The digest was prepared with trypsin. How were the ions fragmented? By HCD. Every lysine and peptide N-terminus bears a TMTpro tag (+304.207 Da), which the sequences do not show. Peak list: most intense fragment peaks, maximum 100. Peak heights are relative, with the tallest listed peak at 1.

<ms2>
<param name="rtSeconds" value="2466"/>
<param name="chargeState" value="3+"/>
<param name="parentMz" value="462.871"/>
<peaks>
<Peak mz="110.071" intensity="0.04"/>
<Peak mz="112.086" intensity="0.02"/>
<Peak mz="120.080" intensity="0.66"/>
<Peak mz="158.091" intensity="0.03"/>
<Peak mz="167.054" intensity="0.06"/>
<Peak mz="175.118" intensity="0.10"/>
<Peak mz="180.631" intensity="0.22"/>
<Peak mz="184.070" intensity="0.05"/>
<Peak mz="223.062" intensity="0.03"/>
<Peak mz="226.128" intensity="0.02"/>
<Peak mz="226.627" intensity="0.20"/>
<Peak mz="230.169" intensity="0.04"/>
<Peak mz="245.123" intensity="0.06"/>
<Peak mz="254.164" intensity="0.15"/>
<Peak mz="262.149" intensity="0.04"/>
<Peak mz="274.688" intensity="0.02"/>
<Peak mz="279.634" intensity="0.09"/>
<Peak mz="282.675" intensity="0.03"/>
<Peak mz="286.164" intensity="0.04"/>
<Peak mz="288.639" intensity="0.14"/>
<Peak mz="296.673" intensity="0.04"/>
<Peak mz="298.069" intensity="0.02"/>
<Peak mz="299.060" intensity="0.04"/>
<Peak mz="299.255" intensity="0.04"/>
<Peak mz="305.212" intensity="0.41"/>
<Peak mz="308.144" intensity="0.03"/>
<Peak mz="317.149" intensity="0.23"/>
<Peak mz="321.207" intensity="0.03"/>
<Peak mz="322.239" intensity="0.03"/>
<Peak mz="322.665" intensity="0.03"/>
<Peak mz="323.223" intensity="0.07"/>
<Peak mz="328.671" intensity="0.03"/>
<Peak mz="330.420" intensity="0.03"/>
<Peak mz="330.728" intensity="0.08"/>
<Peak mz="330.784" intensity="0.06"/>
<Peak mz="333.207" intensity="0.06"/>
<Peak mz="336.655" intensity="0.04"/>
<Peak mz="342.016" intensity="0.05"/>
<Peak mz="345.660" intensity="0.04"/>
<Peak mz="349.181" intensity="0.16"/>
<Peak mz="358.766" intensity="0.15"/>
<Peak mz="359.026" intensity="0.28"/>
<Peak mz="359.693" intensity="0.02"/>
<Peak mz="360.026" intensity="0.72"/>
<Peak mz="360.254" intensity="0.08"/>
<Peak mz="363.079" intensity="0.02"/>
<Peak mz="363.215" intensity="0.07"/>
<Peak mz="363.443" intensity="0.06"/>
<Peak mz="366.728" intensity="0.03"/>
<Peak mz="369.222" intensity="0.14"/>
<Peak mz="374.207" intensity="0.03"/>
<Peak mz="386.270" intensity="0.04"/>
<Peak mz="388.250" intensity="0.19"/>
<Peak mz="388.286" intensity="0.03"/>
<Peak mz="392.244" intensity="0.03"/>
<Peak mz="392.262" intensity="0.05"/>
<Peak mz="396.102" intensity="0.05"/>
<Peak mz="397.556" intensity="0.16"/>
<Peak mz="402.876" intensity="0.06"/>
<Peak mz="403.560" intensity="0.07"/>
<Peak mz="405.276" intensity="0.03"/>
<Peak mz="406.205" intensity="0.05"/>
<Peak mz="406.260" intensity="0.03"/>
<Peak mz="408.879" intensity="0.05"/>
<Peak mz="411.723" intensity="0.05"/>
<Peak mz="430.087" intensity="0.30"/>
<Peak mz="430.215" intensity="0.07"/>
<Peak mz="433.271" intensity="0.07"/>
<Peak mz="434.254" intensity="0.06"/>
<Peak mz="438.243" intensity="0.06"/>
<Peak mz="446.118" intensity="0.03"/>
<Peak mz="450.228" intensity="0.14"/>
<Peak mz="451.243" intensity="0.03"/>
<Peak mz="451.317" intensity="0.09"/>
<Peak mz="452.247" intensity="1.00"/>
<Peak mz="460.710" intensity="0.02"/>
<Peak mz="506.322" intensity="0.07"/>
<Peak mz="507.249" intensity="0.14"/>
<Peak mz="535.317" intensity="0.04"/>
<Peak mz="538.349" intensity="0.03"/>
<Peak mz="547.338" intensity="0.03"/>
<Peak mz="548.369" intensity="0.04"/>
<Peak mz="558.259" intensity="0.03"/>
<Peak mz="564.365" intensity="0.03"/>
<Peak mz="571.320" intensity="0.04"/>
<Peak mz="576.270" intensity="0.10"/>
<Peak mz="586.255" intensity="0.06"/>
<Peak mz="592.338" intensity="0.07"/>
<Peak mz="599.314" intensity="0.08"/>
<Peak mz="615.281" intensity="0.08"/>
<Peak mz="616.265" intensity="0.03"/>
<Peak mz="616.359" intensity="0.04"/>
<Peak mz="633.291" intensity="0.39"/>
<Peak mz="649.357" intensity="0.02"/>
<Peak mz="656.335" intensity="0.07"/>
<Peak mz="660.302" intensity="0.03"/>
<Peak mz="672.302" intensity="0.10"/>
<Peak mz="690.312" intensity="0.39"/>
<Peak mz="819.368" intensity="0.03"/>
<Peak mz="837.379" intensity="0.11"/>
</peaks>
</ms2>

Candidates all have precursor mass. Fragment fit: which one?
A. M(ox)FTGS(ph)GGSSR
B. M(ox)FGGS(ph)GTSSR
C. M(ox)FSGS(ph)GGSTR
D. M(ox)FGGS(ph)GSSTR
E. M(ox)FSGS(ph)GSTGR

B. For the b and y ions, the match counts are 6 for A, 8 for B, 3 for C, 6 for D and 3 for E.

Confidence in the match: 99%
Explained peaks:
y1: 175.118
y2: 262.149
y3: 349.181
y4: 450.228
y5: 507.249
b1: 452.247
b2: 599.314
b3: 656.335
y1-NH3: 158.091
y2-NH3: 245.123
y6-H3PO4: 576.270
y6-H3PO4++: 288.639
y7-H3PO4: 633.291
y7-H3PO4++: 317.149
y8-H3PO4: 690.312
y8-H3PO4++: 345.660
y9-H3PO4: 837.379
b2-CH4SO: 535.317
b3-CH4SO: 592.338
b4-CH4SO: 649.357
a2: 571.320
precursor-H3PO4+++: 430.215
R-NH3 immonium: 112.086
F immonium: 120.080
cleaved tag: 305.212